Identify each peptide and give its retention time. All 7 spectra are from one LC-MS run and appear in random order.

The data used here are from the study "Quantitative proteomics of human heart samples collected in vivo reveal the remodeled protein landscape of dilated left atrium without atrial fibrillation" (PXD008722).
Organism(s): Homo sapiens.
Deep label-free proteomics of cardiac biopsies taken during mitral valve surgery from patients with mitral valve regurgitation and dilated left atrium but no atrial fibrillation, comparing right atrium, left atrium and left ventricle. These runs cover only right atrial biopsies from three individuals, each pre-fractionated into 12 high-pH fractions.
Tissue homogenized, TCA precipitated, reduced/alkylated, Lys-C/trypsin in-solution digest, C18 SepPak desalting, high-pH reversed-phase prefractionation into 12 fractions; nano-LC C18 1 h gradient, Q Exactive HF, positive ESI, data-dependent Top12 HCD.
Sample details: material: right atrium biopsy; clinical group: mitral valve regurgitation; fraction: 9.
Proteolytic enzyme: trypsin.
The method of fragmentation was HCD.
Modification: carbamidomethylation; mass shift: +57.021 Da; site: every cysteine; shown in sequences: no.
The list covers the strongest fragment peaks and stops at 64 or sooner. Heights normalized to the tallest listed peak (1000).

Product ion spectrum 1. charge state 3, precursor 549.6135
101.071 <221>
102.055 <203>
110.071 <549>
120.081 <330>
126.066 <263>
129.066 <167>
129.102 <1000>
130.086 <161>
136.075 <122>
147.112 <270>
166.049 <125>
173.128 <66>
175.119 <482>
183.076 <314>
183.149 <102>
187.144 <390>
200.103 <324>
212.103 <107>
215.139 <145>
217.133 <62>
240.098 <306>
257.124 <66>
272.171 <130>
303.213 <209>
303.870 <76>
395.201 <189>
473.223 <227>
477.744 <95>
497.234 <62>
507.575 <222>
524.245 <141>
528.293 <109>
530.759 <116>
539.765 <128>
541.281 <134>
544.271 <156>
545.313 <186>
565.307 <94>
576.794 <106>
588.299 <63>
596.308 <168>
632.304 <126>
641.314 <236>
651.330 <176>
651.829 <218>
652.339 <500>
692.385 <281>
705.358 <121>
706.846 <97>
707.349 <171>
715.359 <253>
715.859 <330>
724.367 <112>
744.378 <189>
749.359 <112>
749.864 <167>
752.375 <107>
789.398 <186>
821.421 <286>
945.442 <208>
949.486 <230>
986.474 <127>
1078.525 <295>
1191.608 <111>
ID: AQQQLEQEFNQKR (secure, 99%)
Labelled peaks:
  175.119 y1
  303.213 y2
  545.313 y4
  692.385 y5
  821.421 y6
  949.486 y7
  1078.525 y8
  539.765 y8++
  1191.608 y9
  596.308 y9++
  724.367 y11++
  200.103 b2
  528.293 y4-NH3
  530.759 y8-H2O++
  651.330 y10-H2O++
  651.829 y10-NH3++
  715.359 y11-H2O++
  715.859 y11-NH3++
  183.076 b2-NH3
  101.071 imm Q
  102.055 imm E
  120.081 imm F
Retention time: 21.4 min

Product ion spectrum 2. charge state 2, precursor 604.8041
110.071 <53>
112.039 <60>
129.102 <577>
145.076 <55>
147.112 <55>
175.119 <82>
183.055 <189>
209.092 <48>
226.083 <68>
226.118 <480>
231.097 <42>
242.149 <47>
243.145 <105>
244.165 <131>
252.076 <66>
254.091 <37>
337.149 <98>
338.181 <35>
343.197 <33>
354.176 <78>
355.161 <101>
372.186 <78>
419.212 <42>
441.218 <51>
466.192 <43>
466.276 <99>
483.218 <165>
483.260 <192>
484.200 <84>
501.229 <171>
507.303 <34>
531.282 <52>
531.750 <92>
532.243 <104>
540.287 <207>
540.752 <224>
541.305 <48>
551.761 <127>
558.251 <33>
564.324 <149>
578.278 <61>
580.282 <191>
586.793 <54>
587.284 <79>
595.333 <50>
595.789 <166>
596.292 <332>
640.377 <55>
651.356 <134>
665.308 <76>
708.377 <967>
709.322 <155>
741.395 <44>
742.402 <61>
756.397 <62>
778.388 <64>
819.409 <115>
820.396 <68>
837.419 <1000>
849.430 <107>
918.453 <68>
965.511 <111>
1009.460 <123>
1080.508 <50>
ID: (ac)-SNKEGSGGFRK (secure, 99%)
Labelled peaks:
  147.112 y1
  507.303 y4
  564.324 y5
  651.356 y6
  708.377 y7
  837.419 y8
  419.212 y8++
  965.511 y9
  483.260 y9++
  540.287 y10++
  372.186 b3
  501.229 b4
  558.251 b5
  531.750 b10++
  129.102 y1-H2O
  819.409 y8-H2O
  820.396 y8-NH3
  226.083 b2-H2O
  354.176 b3-H2O
  355.161 b3-NH3
  483.218 b4-H2O
  484.200 b4-NH3
  596.292 precursor-NH3++
  243.145 int. NK
Retention time: 6.6 min

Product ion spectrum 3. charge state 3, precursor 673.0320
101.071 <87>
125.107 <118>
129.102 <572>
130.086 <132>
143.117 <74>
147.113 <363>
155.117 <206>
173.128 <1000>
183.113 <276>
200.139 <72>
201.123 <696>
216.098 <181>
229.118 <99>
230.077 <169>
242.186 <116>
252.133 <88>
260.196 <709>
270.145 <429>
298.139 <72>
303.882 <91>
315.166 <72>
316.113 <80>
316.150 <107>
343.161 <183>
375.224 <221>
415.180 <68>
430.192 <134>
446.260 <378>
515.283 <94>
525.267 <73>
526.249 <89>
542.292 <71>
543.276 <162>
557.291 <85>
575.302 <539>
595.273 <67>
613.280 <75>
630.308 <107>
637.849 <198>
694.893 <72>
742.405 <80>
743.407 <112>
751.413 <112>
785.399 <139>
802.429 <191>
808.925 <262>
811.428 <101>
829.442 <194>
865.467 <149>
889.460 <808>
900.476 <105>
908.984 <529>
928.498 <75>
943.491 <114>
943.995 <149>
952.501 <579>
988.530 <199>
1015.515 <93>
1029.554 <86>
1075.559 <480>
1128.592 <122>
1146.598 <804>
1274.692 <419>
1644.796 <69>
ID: LSSLDNLKASVSQVEADLK (secure, 99%)
Labelled peaks:
  147.113 y1
  260.196 y2
  375.224 y3
  446.260 y4
  575.302 y5
  802.429 y7
  889.460 y8
  988.530 y9
  1075.559 y10
  1146.598 y11
  1274.692 y12
  637.849 y12++
  751.413 y14++
  808.925 y15++
  865.467 y16++
  908.984 y17++
  952.501 y18++
  201.123 b2
  630.308 b6
  1029.554 b10
  515.283 b10++
  129.102 y1-H2O
  130.086 y1-NH3
  242.186 y2-H2O
  557.291 y5-H2O
  785.399 y7-NH3
  1128.592 y11-H2O
  742.405 y14-H2O++
  900.476 y17-NH3++
  943.491 y18-H2O++
  943.995 y18-NH3++
  183.113 b2-H2O
  270.145 b3-H2O
  613.280 b6-NH3
  173.128 a2
  200.139 int. KA
  216.098 int. SQ
  229.118 int. LD
  230.077 int. DN
  298.139 int. SLD-H2O
  315.166 int. VSQ
  316.113 int. EAD
  316.150 int. SLD
  343.161 int. LDN
  415.180 int. VEAD
  430.192 int. SLDN
  101.071 imm Q
Retention time: 53.7 min

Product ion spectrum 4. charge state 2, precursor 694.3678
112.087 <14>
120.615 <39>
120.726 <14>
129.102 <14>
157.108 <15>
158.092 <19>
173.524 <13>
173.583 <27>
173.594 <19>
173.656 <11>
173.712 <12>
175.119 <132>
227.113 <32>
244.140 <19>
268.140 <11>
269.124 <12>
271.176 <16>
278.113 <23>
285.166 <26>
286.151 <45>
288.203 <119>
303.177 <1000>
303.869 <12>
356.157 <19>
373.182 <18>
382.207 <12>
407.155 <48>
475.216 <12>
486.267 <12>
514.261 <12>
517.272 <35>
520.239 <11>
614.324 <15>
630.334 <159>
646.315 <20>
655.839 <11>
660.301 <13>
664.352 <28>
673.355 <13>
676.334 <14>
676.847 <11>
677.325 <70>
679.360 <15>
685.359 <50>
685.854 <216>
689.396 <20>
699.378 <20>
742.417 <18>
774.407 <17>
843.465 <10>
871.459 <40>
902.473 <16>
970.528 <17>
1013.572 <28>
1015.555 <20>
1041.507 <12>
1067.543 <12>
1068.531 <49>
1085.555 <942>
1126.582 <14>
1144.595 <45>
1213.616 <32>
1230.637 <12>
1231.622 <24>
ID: SRELQKEVDQR (secure, 99%)
Labelled peaks:
  175.119 y1
  303.177 y2
  517.272 y4
  646.315 y5
  774.407 y6
  902.473 y7
  1015.555 y8
  1144.595 y9
  244.140 b2
  373.182 b3
  486.267 b4
  614.324 b5
  742.417 b6
  871.459 b7
  970.528 b8
  1085.555 b9
  1213.616 b10
  157.108 y1-H2O
  158.092 y1-NH3
  285.166 y2-H2O
  286.151 y2-NH3
  1126.582 y9-H2O
  227.113 b2-NH3
  356.157 b3-NH3
  1067.543 b9-H2O
  1068.531 b9-NH3
  843.465 a7
  685.359 precursor-H2O++
  685.854 precursor-NH3++
  112.087 imm R-NH3
Retention time: 9.0 min

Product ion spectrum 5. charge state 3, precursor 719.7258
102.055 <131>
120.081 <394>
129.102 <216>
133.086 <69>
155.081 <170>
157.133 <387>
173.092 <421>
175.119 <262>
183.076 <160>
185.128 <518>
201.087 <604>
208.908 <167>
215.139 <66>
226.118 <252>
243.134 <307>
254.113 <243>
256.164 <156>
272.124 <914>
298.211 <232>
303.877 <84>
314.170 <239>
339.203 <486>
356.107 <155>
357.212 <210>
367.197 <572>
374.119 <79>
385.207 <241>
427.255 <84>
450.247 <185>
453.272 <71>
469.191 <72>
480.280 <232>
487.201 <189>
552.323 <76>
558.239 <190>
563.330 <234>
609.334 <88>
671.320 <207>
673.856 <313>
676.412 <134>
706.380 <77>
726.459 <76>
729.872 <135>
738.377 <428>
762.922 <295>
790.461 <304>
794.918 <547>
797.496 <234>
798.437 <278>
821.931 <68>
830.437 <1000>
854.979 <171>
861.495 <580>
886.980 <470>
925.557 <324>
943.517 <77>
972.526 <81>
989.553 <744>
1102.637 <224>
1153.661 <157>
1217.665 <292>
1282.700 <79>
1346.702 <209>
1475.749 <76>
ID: EAALLALEEDIQANLIM(ox)KR (secure, 99%)
Labelled peaks:
  175.119 y1
  450.247 y3
  563.330 y4
  676.412 y5
  790.461 y6
  861.495 y7
  989.553 y8
  1102.637 y9
  1217.665 y10
  609.334 y10++
  1346.702 y11
  673.856 y11++
  1475.749 y12
  738.377 y12++
  794.918 y13++
  830.437 y14++
  886.980 y15++
  943.517 y16++
  201.087 b2
  272.124 b3
  385.207 b4
  726.459 y6-CH4SO
  797.496 y7-CH4SO
  925.557 y8-CH4SO
  972.526 y8-NH3
  1153.661 y10-CH4SO
  1282.700 y11-CH4SO
  706.380 y12-CH4SO++
  762.922 y13-CH4SO++
  798.437 y14-CH4SO++
  821.931 y14-NH3++
  854.979 y15-CH4SO++
  183.076 b2-H2O
  254.113 b3-H2O
  367.197 b4-H2O
  480.280 b5-H2O
  102.055 a1
  173.092 a2
  357.212 a4
  157.133 int. AL-CO
  185.128 int. AL
  215.139 int. LE-CO
  243.134 int. LE
  256.164 int. AAL
  298.211 int. ALL
  314.170 int. ALE
  356.107 int. EED-H2O
  374.119 int. EED
  427.255 int. LALE
  487.201 int. LEED
Retention time: 56.6 min

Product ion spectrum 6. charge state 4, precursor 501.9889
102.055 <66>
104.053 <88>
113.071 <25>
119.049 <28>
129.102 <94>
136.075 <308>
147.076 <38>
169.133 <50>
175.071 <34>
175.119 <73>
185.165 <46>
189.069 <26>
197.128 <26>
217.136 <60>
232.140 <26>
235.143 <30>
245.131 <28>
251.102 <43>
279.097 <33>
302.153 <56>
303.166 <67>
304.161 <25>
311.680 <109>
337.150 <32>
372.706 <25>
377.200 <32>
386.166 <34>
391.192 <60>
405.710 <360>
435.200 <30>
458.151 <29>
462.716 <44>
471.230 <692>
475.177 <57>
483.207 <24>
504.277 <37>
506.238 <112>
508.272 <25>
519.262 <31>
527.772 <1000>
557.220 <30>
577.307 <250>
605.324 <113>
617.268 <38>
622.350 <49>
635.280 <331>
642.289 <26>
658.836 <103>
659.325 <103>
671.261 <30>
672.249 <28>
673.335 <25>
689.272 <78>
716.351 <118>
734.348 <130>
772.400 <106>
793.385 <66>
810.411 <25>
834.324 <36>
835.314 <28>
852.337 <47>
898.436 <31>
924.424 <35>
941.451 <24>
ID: SSENGVDYVIMGMPHRGR (secure, 99%)
Labelled peaks:
  175.119 y1
  232.140 y2
  622.350 y5
  311.680 y5++
  377.200 y6++
  810.411 y7
  405.710 y7++
  941.451 y8
  471.230 y8++
  527.772 y9++
  577.307 y10++
  658.836 y11++
  716.351 y12++
  175.071 b2
  475.177 b5
  689.272 b7
  852.337 b8
  508.272 y4-NH3
  605.324 y5-NH3
  303.166 y5-NH3++
  793.385 y7-NH3
  924.424 y8-NH3
  462.716 y8-NH3++
  519.262 y9-NH3++
  458.151 b5-NH3
  557.220 b6-NH3
  671.261 b7-H2O
  672.249 b7-NH3
  834.324 b8-H2O
  835.314 b8-NH3
  147.076 a2
  189.069 int. MG
  217.136 int. IM-CO
  245.131 int. IM
  251.102 int. DY-CO
  279.097 int. DY
  302.153 int. IMG
  386.166 int. NGVD
  102.055 imm E
  104.053 imm M
  136.075 imm Y
Further peaks fit a co-eluting peptide: VKEGMNIVEAMER (3+), giving y2 304.161, y3 435.200, y4 506.238, y5 635.280, y6 734.348, b7 772.400
Retention time: 35.8 min

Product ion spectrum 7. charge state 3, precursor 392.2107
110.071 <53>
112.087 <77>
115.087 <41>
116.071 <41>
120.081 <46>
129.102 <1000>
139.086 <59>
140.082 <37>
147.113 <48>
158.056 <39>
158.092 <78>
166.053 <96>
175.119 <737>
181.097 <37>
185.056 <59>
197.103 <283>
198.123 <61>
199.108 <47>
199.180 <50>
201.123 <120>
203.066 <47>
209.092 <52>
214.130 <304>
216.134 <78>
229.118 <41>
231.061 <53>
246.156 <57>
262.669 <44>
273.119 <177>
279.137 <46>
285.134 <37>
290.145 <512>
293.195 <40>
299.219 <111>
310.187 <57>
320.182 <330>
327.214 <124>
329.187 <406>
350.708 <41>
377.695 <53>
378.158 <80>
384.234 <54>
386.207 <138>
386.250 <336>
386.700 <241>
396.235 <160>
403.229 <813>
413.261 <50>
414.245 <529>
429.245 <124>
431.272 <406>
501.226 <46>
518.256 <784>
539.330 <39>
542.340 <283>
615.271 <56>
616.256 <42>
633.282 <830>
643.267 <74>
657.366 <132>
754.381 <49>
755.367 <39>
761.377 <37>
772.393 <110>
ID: GRLSKDDIDR (secure, 99%)
Labelled peaks:
  175.119 y1
  290.145 y2
  403.229 y3
  518.256 y4
  633.282 y5
  761.377 y6
  214.130 b2
  327.214 b3
  414.245 b4
  542.340 b5
  657.366 b6
  329.187 b6++
  772.393 b7
  386.700 b7++
  158.092 y1-NH3
  273.119 y2-NH3
  501.226 y4-NH3
  615.271 y5-H2O
  616.256 y5-NH3
  197.103 b2-NH3
  310.187 b3-NH3
  396.235 b4-H2O
  262.669 b5-H2O++
  320.182 b6-H2O++
  754.381 b7-H2O
  755.367 b7-NH3
  377.695 b7-H2O++
  299.219 a3
  386.250 a4
  386.207 precursor-H2O+++
  198.123 int. SK-H2O
  201.123 int. LS
  203.066 int. DD-CO
  216.134 int. SK
  229.118 int. DI
  231.061 int. DD
  112.087 imm R-NH3
Retention time: 9.1 min